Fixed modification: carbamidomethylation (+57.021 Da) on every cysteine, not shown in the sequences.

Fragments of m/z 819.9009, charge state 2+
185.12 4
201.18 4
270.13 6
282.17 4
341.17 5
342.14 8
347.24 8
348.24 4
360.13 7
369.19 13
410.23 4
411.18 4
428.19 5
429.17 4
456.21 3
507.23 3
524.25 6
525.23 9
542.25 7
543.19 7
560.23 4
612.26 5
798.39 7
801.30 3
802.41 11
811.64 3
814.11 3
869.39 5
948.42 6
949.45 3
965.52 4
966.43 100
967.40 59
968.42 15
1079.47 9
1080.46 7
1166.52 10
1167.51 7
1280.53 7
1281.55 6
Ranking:
1. LSSANSLPAGEQDSPR[+10.0083] (confidence 99%)
PTMs: a heavy SILAC label on R16
Calculated mass: 1637.7884 Da
Mass error: -0.7 ppm
From protein: Rho GTPase-activating protein 6 (ARHGAP6, O43182)
Position in protein: 926-941
Organism: Homo sapiens
Observed mass: 1637.787 Da
Order not fixed by the main ion series: L1-S2, S3-A4, G10-E11, Q12-D13
Annotation: y1 = 185.12 | y2 = 282.17 | y3 = 369.19 | y5 = 612.26 | y7 = 798.39 | y8 = 869.39 | y9 = 966.43 | y10 = 1079.47 | y11 = 1166.52 | y12 = 1280.53 | b2 = 201.18 | b6 = 560.23 | y9-H2O = 948.42 | b3-H2O = 270.13 | b4-H2O = 341.17 | b4-NH3 = 342.14 | b5-NH3 = 456.21 | b6-H2O = 542.25 | y9 isotope = 967.40 | y10 isotope = 1080.46 | y11 isotope = 1167.51 | y12 isotope = 1281.55

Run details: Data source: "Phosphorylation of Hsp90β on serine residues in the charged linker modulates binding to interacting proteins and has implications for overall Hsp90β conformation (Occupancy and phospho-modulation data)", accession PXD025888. Sample from Homo sapiens. Tandem mass spectra were obtained on Orbitrap Fusion. Fragment masses are of low resolution, good to about 0.5 m/z.